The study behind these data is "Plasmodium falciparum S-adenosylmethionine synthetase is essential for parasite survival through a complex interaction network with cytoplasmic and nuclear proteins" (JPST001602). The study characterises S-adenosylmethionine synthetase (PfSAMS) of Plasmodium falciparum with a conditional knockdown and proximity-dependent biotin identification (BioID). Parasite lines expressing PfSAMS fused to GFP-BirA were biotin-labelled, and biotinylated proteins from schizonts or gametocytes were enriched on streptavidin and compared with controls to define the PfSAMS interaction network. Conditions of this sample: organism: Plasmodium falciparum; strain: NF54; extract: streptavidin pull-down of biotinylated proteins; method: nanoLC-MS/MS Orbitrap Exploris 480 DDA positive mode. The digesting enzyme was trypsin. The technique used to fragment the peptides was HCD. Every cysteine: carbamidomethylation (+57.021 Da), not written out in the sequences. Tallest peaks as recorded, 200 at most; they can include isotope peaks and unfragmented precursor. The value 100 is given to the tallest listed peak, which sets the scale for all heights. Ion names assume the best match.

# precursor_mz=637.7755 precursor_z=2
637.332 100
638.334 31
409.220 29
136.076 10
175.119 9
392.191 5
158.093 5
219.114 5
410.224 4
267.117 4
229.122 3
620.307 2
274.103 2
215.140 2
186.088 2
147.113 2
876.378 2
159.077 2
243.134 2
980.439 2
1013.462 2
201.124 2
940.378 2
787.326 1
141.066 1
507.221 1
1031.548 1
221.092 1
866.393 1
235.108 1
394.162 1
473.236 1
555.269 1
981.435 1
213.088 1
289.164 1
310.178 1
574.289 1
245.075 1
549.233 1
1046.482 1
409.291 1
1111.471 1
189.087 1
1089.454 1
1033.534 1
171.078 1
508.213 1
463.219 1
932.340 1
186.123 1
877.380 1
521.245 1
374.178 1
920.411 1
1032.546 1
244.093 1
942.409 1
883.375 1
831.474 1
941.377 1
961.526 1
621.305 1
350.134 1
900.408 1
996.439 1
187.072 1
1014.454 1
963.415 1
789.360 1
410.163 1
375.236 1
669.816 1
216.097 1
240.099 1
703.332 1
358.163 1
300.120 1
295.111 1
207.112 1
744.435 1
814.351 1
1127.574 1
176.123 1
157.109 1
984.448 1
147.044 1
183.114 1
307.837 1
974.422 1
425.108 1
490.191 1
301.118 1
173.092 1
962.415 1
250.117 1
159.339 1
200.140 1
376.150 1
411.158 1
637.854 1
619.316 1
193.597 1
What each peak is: 136.076: immonium Y | 267.117: a2 | 147.113: y1 | 980.439: y7 | 866.393: y6 | 473.236: y3 | 981.435: y7 M+1 | 310.178: y2 | 574.289: y4 | 1111.471: y8 | 963.415: y7-NH3 | 703.332: y5 | 295.111: b2 | 962.415: y7-H2O
Likeliest peptide: YMNYETYYK
Match confidence: 99%
Modified residues: none; Chemical formula: C60H79N11O18S; Calculated monoisotopic mass: 1273.5325 Da; Share of listed intensity explained: 9%; Bond coverage: 8 of 8; Residues the ladder does not order: none